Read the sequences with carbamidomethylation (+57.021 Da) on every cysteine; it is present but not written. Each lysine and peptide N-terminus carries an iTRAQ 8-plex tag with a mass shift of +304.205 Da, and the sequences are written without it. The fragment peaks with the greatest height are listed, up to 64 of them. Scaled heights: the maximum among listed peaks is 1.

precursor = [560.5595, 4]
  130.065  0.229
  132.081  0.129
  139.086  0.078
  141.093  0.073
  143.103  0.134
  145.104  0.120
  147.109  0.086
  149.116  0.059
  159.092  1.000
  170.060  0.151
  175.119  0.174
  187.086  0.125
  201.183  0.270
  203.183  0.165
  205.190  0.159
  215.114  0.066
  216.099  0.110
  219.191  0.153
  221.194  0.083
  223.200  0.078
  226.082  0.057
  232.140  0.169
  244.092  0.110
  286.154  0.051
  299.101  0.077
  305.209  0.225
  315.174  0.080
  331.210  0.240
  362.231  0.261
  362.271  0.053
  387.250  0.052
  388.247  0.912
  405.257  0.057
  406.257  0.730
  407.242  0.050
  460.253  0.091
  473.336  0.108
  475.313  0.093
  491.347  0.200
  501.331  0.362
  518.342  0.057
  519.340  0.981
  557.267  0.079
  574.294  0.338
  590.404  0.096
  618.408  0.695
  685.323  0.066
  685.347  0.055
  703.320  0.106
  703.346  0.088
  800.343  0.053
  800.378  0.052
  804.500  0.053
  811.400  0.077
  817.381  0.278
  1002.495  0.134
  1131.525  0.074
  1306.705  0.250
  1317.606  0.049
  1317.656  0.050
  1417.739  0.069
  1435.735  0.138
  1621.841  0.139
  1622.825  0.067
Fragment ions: y1 +R (175.119), y2 +G (232.140), y3 +V (331.210), y4 +E (460.253), y5 +N (574.294), y6 +E (703.346), y7 +N (817.381), y9 +GK (1306.705), y10 +E (1435.735), y11 +W (1621.841), y11(2+) (811.400), b1 +T (406.257), b2 +I (519.340), b3 +V (618.408), b4 +W (804.500), y2-NH3 (215.114), y5-NH3 (557.267), y6-H2O (685.323), y7-NH3 (800.343), y10-H2O (1417.739), b2-H2O (501.331), a2 (491.347), int NE-CO (216.099), int NE-H2O (226.082), int NE (244.092), int VW (286.154), imm(W) (159.092)
ID: TIVWEGKNENEVGR
ID confidence: very high, 99%
Modified residues: only the fixed ones; Matched intensity: 58%; Bonds covered: 12 of 13; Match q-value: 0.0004; Organism: Felis catus; Measured neutral mass: 2238.209 Da; Stretches of unproven order: G6-K7

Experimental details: This sample is of Felis catus origin. Experimental condition: time: 7 days post-infection. The proteins had been digested by trypsin. Spectra from TripleTOF 5600.